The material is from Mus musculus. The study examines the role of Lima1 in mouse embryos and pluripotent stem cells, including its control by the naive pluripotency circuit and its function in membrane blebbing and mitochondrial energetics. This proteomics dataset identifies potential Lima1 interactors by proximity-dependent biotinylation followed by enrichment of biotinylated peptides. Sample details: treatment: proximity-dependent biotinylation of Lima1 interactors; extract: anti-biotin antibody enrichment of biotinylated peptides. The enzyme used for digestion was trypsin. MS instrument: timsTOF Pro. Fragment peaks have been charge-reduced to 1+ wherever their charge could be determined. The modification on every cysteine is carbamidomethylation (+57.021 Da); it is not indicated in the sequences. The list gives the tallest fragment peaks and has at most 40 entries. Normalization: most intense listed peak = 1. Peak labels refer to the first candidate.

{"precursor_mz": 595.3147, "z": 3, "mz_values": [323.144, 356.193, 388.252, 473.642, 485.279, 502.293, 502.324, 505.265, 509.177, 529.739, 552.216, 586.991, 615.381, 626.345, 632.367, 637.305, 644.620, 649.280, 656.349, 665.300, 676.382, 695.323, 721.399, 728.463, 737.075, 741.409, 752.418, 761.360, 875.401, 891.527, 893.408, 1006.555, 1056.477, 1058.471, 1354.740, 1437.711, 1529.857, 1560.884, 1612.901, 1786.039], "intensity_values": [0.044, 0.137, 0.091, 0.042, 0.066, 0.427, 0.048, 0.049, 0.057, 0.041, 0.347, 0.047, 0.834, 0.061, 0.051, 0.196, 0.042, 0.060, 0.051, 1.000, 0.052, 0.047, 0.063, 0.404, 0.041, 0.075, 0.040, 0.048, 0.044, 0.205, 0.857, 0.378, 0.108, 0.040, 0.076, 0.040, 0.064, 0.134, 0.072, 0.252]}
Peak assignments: {"y3": 388.25, "y4": 502.29, "y5": 615.38, "y6": 728.46, "y7": 891.53, "y8": 1006.56, "b3": 323.14, "b6": 552.22, "b7": 665.30, "b9": 893.41, "b10": 1056.48, "b8-NH3": 761.36, "b9-H2O": 875.40, "a7": 637.31, "internal LNQ": 356.19, "internal IIDY": 505.27}
Assignment: ANHGGDIIDYLLNQLK, almost certain, 99%
Precursor mass error: -2.3 ppm
Matched intensity: 77%
Bond coverage: 9 of 15
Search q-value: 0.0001
Protein match: 26S proteasome non-ATPase regulatory subunit 1 (Psmd1, Q3TXS7)
Protein's organism: Mus musculus
Cleavage: one end was not made by the enzyme
Order not fixed by the main ion series: A1-H3, G4-D6, Q14-K16